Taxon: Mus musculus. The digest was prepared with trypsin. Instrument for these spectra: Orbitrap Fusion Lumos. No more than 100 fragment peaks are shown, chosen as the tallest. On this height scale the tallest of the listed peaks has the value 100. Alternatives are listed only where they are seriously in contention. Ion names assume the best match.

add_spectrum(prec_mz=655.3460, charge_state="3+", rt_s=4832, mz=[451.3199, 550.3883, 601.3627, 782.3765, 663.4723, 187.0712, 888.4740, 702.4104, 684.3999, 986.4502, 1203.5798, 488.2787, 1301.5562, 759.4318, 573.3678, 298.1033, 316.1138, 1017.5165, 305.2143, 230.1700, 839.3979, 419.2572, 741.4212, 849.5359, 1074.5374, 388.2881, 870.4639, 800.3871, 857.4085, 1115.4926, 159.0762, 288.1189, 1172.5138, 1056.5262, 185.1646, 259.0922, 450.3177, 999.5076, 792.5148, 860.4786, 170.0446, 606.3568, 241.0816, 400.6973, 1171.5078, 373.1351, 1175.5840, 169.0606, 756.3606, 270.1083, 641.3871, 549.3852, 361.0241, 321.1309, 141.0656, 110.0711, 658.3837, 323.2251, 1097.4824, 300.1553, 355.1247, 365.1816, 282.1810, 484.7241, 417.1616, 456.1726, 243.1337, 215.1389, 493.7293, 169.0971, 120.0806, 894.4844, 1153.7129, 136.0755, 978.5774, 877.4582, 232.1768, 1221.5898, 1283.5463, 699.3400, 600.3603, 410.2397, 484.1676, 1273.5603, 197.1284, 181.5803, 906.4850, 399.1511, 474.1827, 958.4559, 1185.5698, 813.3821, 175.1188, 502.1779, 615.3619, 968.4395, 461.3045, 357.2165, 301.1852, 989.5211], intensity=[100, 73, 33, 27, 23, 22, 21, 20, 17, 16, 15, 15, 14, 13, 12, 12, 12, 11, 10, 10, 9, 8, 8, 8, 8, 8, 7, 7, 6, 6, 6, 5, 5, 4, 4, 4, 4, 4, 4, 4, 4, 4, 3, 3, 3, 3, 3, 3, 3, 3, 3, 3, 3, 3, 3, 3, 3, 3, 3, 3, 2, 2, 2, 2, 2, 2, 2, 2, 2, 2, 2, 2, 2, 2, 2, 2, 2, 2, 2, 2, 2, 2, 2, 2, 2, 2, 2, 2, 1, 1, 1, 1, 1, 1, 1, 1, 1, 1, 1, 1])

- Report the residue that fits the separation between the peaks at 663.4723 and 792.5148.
  Subtraction gives 129.0425, which matches the residue mass of glutamate (E) (129.0426).

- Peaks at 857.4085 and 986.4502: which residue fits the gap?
  gap=129.0417; residue=glutamate (E); residue mass=129.0426

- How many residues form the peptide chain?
  Residue count: 12.

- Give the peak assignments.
  - 451.3199: y1 +K(tmtpro)
- 550.3883: y2 +V
- 663.4723: y3 +L
- 792.5148: y4 +E
- 849.5359: y5 +G
- 978.5774: y6 +E
- 419.2572: b1 +(tmtpro)-N
- 699.3400: b3 +S(ph)L
- 800.3871: b4 +T
- 857.4085: b5 +G
- 986.4502: b6 +E
- 1115.4926: b7 +E
- 1172.5138: b8 +G
- 1301.5562: b9 +E
- 488.2787: b2-H3PO4
- 601.3627: b3-H3PO4
- 702.4104: b4-H3PO4
- 782.3765: b4-H2O
- 759.4318: b5-H3PO4
- 839.3979: b5-H2O
- 888.4740: b6-H3PO4
- 968.4395: b6-H2O
- 1017.5165: b7-H3PO4
- 1097.4824: b7-H2O
- 1074.5374: b8-H3PO4
- 1203.5798: b9-H3PO4
- 1283.5463: b9-H2O
- 958.4559: a6
- 1273.5603: a9
- 141.0656: internal TG-H2O
- 159.0762: internal TG
- 169.0606: internal GE-H2O
- 187.0712: internal GE
- 197.1284: internal LT-H2O
- 215.1389: internal LT
- 241.0816: internal EE-H2O
- 243.1337: internal EL
- 259.0922: internal EE
- 270.1083: internal TGE-H2O
- 288.1189: internal TGE
- 298.1033: internal GEE-H2O
- 300.1553: internal GEL
- 316.1138: internal GEE
- 373.1351: internal GEEG
- 417.1616: internal TGEE
- 305.2143: cleaved tag

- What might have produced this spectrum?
  (tmtpro)-NS(ph)LTGEEGELVK(tmtpro) 99%

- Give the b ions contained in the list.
  b1, b3, b4, b5, b6, b7, b8 and b9.

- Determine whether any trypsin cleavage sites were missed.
  The peptide contains none.